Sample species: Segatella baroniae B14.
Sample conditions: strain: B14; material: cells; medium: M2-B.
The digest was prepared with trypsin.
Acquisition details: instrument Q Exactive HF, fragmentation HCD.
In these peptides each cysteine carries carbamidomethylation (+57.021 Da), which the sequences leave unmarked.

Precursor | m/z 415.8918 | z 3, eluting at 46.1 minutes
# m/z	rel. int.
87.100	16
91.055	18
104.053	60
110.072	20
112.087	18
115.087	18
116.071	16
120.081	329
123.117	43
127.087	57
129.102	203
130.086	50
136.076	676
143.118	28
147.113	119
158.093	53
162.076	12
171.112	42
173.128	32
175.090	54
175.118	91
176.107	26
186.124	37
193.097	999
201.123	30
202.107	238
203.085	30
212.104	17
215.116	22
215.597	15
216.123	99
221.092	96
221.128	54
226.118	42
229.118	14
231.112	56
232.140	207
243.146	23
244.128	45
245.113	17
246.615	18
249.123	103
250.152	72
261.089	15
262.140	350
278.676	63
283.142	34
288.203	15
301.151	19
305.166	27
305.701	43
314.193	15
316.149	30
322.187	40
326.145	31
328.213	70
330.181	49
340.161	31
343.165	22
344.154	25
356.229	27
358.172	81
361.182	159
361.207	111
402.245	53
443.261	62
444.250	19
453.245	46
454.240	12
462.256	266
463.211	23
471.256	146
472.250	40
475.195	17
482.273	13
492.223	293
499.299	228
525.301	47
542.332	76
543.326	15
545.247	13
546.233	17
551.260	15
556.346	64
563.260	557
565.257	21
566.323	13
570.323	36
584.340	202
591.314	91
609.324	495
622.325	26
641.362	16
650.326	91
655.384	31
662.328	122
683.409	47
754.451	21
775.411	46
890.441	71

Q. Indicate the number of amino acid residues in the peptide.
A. 12 amino acid residues.

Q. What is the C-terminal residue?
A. R (arginine).

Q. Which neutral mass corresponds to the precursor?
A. Evaluating 3 × (m/z − 1.00728) gives 1244.654 Da.

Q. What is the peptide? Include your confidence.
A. LGGKDIVAMEGR (firm, 99%)

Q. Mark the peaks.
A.
104.053	M immonium
112.087	R-NH3 immonium
143.118	a2+
158.093	y1-NH3+
171.112	b2+
175.118	y1+
215.116	y2-NH3+
232.140	y2+
243.146	internal GGK
246.615	y4++
301.151	internal GKD
344.154	y3-NH3+
356.229	b4+
358.172	internal GGKD
361.182	y3+
443.261	a5+
453.245	b5-H2O+
471.256	b5+
475.195	y4-NH3+
492.223	y4+
545.247	y5-H2O+
546.233	y5-NH3+
556.346	a6+
563.260	y5+
584.340	b6+
662.328	y6+
683.409	b7+
754.451	b8+
775.411	y7+
890.441	y8+
Another precursor seems to contribute: LAHVDGGVPNIR [z=3] - y2+ 288.203, b3+ 322.187, y3+ 402.245, y4+ 499.299, b7+ 650.326, y6+ 655.384